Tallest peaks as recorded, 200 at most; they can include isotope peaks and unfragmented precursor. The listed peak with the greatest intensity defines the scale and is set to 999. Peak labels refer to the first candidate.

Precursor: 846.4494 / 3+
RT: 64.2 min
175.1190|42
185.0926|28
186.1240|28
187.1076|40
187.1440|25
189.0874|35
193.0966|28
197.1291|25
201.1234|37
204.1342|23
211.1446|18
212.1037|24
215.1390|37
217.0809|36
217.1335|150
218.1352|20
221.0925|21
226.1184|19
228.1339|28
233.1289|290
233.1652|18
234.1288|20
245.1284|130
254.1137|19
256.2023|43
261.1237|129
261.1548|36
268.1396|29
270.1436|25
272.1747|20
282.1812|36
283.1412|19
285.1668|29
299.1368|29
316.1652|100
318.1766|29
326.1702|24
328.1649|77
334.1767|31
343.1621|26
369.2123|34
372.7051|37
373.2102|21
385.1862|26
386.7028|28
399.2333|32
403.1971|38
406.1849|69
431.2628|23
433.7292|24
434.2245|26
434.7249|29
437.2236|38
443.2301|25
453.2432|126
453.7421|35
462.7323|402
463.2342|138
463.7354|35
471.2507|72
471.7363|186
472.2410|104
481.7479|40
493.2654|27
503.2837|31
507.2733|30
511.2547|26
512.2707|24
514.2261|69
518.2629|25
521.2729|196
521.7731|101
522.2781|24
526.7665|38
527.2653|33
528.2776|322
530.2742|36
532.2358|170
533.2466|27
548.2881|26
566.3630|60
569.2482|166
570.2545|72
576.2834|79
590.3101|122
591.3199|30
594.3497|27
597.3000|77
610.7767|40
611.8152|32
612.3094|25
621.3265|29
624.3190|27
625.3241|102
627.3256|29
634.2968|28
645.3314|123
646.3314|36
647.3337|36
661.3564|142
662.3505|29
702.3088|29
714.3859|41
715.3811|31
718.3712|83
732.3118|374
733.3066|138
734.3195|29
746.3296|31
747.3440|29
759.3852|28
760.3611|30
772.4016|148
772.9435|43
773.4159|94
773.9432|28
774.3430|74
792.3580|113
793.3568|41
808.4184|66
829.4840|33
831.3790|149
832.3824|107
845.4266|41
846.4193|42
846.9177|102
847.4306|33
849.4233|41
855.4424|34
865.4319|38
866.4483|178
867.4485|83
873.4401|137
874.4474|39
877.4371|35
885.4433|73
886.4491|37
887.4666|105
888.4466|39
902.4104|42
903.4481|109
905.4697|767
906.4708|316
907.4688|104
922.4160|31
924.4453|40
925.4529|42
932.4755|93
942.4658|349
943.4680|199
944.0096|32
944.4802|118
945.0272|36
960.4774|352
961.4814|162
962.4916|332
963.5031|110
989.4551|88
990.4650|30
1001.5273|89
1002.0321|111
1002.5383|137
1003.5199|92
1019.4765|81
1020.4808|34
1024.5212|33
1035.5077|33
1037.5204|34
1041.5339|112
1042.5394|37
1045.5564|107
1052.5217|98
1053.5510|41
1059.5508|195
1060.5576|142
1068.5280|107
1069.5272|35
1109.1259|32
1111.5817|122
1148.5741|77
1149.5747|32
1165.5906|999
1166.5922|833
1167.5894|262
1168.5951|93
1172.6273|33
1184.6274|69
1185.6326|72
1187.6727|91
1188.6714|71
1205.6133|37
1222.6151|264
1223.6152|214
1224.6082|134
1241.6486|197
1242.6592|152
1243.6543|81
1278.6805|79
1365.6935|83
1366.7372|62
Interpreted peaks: 261.1548 y(2), 503.2837 y(4), 590.3101 y(5), 661.3564 y(6), 808.4184 y(7), 905.4697 y(8), 453.2432 y(8)^2, 1068.5280 y(9), 1165.5906 y(10), 1278.6805 y(11), 1365.6935 y(12), 186.1240 b(1), 399.2333 b(3), 528.2776 b(4), 625.3241 b(5), 772.4016 b(6), 386.7028 b(6)^2, 873.4401 b(7), 437.2236 b(7)^2, 960.4774 b(8), 1059.5508 b(9), 530.2742 b(9)^2, 1172.6273 b(10), 887.4666 y(8)-H2O, 888.4466 y(8)-NH3, 1148.5741 y(10)-NH3, 283.1412 b(2)-NH3, 511.2547 b(4)-NH3, 855.4424 b(7)-H2O, 942.4658 b(8)-H2O, 471.7363 b(8)-H2O^2, 1041.5339 b(9)-H2O, 521.2729 b(9)-H2O^2, 1241.6486 b(11)-H2O, 621.3265 b(11)-H2O^2, 272.1747 a(2), 932.4755 a(8), 187.1076 internal SV, 189.0874 internal TS, 201.1234 internal LS, 211.1446 internal LP, 217.0809 internal SE, 217.1335 internal PF-CO, 228.1339 internal IN, 233.1289 internal PY-CO, 245.1284 internal PF, 261.1237 internal PY, 316.1652 internal PFA, 326.1702 internal VEP, 343.1621 internal NVE, 403.1971 internal PFAS, 532.2358 internal PFASE, 576.2834 internal PYPFA, 218.1352 internal PF-CO iso1, 453.7421 y(8)^2 iso1, 472.2410 b(8)-H2O^2 iso1, 521.7731 b(9)-H2O^2 iso1, 522.2781 b(9)-H2O^2 iso2, 874.4474 b(7) iso1, 906.4708 y(8) iso1, 907.4688 y(8) iso2, 943.4680 b(8)-H2O iso1, 961.4814 b(8) iso1, 1042.5394 b(9)-H2O iso1, 1060.5576 b(9) iso1, 1069.5272 y(9) iso1, 1149.5747 y(10)-NH3 iso1, 1166.5922 y(10) iso1, 1167.5894 y(10) iso2, 1168.5951 y(10) iso3, 1242.6592 b(11)-H2O iso1, 1243.6543 b(11)-H2O iso2
ID: (cam)-KNVEPFTSVLSLPYPFASEINK
Assignment confidence: tentative, 60%
Could also be: K(cam)NVEPFTSVLSLPYPFASEINK (speculative, 10%)
Measured neutral mass: 2536.326 Da

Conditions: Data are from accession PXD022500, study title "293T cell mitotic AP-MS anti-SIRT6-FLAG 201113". Species sampled: Homo sapiens. The sample: strain: HEK293T; material: cells; treatment: paclitaxel (mitotic arrest); time: mitosis; medium: DMEM with 10% fetal bovine serum; extract: anti-FLAG immunoprecipitation, in-gel digest. Peptides were produced with trypsin as the protease. These are HCD spectra acquired on Q Exactive HF.